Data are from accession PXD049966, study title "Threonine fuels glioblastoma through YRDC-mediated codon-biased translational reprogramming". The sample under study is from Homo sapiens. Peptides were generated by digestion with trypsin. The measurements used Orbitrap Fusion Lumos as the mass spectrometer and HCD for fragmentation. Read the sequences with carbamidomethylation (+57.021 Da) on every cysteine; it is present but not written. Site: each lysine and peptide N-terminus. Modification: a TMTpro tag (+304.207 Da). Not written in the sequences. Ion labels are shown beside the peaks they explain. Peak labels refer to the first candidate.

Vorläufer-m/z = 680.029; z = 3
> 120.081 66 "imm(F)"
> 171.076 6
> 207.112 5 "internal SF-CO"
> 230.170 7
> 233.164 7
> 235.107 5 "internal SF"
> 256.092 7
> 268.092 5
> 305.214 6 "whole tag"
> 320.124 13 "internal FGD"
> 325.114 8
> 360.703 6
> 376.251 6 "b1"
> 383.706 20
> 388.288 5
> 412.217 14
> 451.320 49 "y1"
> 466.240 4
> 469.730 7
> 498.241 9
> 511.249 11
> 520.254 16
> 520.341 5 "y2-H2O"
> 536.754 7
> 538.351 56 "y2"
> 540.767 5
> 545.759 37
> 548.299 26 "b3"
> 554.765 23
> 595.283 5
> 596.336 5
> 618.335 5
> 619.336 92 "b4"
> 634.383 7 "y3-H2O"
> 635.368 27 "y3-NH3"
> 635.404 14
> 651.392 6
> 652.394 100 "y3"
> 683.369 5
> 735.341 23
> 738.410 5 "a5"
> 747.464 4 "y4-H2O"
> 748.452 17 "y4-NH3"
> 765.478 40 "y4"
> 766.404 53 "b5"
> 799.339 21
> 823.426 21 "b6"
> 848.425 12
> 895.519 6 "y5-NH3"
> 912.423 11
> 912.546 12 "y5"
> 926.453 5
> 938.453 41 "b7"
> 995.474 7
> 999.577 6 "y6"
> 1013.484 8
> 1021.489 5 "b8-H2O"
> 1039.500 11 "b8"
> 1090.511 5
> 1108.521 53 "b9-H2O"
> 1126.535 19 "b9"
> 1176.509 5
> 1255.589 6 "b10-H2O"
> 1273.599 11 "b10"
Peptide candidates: {"AGDAFGDTSFLNSK": 0.99}
Modifications: only the fixed ones
Intensity explained: 69%
From protein: Cdc42 effector protein 4 (CDC42EP4, Q9H3Q1)
Position in protein: 43-56
Order taken from the database: G2-D3